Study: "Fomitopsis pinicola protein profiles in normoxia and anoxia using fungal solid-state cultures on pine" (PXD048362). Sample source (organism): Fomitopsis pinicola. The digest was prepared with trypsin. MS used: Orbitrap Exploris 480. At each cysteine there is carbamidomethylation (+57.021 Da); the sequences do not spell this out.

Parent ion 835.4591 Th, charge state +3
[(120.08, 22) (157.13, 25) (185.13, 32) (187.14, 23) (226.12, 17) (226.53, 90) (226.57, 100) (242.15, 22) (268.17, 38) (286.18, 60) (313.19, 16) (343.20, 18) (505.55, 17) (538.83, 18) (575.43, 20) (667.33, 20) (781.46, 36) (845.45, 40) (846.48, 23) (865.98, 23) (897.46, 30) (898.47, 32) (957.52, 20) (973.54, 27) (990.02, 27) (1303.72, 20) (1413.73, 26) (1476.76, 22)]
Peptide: IATLQAIGFICETIKPEILAM[Oxidation]R, 90%
Elemental formula: C112H190N28O32S2; Error: +0.5 ppm; Backbone bonds with an ion: 6 of 21; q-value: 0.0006; Measured neutral mass: 2503.355 Da; Order taken from the database: I1-A2, L4-I7, G8-I10, C11-I14, P16-R22
Labelled peaks:
[(120.08, 22)(immonium F) (157.13, 25)(a2) (185.13, 32)(b2) (187.14, 23)(?) (226.12, 17)(?) (226.53, 90)(?) (226.57, 100)(?) (242.15, 22)(internal AIG) (268.17, 38)(b3-H2O) (286.18, 60)(b3) (313.19, 16)(?) (343.20, 18)(internal TLQ) (505.55, 17)(?) (538.83, 18)(?) (575.43, 20)(?) (667.33, 20)(?) (781.46, 36)(y7-CH4SO) (845.45, 40)(y7) (846.48, 23)(?) (865.98, 23)(?) (897.46, 30)(y15 2+) (898.47, 32)(?) (957.52, 20)(?) (973.54, 27)(y8) (990.02, 27)(?) (1303.72, 20)(?) (1413.73, 26)(?) (1476.76, 22)(y12)]